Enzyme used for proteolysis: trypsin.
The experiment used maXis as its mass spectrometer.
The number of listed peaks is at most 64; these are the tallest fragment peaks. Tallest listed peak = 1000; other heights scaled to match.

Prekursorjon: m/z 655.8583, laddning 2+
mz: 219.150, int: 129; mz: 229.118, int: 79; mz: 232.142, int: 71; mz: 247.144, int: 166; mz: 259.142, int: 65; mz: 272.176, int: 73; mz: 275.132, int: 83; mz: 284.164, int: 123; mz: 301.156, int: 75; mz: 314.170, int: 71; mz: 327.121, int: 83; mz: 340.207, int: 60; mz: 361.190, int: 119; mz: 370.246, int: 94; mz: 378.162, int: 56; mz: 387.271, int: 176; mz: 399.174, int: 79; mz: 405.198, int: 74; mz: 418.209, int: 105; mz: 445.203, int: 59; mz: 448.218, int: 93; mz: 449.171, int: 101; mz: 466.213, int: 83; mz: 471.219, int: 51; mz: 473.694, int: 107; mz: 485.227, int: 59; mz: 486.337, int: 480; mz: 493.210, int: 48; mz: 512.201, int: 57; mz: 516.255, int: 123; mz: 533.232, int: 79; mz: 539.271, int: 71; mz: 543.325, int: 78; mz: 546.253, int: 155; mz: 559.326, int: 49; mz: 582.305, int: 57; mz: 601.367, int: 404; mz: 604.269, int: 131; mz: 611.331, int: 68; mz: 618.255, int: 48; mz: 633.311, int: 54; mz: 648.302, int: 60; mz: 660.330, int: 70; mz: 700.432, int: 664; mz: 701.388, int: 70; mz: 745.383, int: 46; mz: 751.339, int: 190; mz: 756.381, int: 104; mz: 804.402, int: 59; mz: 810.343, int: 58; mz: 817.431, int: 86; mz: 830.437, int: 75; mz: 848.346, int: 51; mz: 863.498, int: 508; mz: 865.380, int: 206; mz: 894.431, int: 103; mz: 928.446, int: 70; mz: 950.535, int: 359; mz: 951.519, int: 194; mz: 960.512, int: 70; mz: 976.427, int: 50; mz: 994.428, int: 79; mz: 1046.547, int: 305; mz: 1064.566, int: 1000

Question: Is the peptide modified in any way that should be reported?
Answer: No, there is none to report.

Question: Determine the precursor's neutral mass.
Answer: The m/z less the proton mass (1.00728), all multiplied by 2, is 1309.702 Da.

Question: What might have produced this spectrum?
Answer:
- VFNSYVDVLVR: very strong, 99%

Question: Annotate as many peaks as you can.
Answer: y3 387.271, y4 486.337, y5 601.367, y6 700.432, y7 863.498, y8 950.535, y9 1064.566, b2 247.144, b3 361.190, b4 448.218, y3-NH3 370.246, y9-H2O 1046.547, a2 219.150, internal-VDV 314.170

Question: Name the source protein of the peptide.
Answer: Exocyst complex component EXO84B (EXO84B, Q9LTB0), residues 445 to 455 (shared; other genes: 3).

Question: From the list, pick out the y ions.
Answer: y3, y4, y5, y6, y7, y8 and y9.